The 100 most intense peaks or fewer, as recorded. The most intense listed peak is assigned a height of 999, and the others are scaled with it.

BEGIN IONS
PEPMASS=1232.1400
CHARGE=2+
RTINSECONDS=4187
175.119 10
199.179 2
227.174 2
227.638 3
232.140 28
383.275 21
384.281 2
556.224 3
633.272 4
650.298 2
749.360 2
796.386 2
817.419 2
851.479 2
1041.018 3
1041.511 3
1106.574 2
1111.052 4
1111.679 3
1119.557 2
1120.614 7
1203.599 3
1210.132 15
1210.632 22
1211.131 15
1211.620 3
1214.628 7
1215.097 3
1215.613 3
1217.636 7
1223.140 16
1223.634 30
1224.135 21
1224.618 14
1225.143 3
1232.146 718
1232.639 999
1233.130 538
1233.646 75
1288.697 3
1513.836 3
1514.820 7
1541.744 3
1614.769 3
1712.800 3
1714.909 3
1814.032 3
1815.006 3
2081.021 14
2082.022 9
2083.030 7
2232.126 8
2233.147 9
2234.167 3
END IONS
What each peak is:
175.119: y1 +R
232.140: y2 +G
650.298: y6
749.360: y7 +V
1712.800: y17
2081.021: y21
1041.018: y21^2
227.174: b2 +LI
383.275: b3 +R
1514.820: b15
1714.909: b17 +SI
2232.126: b22
633.272: y6-NH3
199.179: a2
1223.140: precursor-H2O^2
1223.634: precursor-NH3^2
1232.146: precursor^2
384.281: b3 isotope
1041.511: y21^2 isotope
1224.135: precursor-NH3^2 isotope
1232.639: precursor^2 isotope
1233.130: precursor^2 2nd isotope
2082.022: y21 isotope
2083.030: y21 2nd isotope
2233.147: b22 isotope
2234.167: b22 2nd isotope
Best match: LIRPGTIVSSNTSGMSIVGMTEGR (prob. 90%)
Mods: none | Chemical formula: C102H179N31O35S2 | Calculated mass: 2462.2621 Da | Precursor error: +1.3 ppm | Backbone bonds with an ion: 8 of 23 | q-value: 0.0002 | Protein's organism: Myxococcus xanthus | Precursor neutral mass: 2462.265 Da

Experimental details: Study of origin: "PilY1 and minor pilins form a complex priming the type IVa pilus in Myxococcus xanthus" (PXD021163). The sample under study is from Myxococcus xanthus DK 1622. Sample details: strain: DK1622 derivative. Proteolysis: trypsin. Instrument of acquisition: Q Exactive.